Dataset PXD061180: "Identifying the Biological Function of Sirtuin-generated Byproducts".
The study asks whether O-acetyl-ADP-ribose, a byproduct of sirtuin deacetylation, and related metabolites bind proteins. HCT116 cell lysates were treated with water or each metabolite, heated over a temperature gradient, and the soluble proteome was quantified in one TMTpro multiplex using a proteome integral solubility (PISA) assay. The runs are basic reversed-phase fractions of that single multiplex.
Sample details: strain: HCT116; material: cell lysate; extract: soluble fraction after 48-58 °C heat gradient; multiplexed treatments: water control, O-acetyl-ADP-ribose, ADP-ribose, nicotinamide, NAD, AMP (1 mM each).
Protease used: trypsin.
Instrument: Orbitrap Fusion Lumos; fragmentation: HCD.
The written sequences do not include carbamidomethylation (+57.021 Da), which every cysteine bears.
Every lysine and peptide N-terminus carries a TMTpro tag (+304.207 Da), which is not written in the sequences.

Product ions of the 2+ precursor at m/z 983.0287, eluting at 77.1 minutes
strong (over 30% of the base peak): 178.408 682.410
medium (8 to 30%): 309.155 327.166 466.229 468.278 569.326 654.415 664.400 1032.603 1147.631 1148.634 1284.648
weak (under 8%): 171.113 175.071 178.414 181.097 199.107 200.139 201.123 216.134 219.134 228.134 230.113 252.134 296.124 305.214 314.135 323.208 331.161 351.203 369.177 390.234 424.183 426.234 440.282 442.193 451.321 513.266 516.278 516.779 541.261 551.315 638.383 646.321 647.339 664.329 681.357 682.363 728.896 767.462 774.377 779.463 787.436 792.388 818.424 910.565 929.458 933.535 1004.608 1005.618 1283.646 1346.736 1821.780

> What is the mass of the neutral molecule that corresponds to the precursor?
The value is 1964.043 Da, the product of (m/z − 1.00728) and 2.

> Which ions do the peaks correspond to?
y(2) +SL at 219.134, y(8) at 818.424, y(13) at 1283.646, b(1) +Y at 468.278, b(2) +T at 569.326, b(3) +L at 682.410, b(4) +P at 779.463, b(6) +PG at 933.535, b(7) +V at 1032.603, b(8) +D at 1147.631, y(2)-H2O at 201.123, b(2)-H2O at 551.315, b(3)-H2O at 664.400, a(1) at 440.282, a(3) at 654.415, a(7) at 1004.608, PPG internal at 252.134, DPT-H2O internal at 296.124, PTQ-H2O internal at 309.155, DPT internal at 314.135, PTQ internal at 327.166, PPGV internal at 351.203, PGVD internal at 369.177, PTQV internal at 426.234, DPTQ internal at 442.193, PPGVD internal at 466.229, PTQVS internal at 513.266, tag ion at 305.214, a(7) isotope at 1005.618, b(8) isotope at 1148.634

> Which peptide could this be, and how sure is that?
YTLPPGVDPTQVSSSL
Probability correct: 99%
Runners-up: none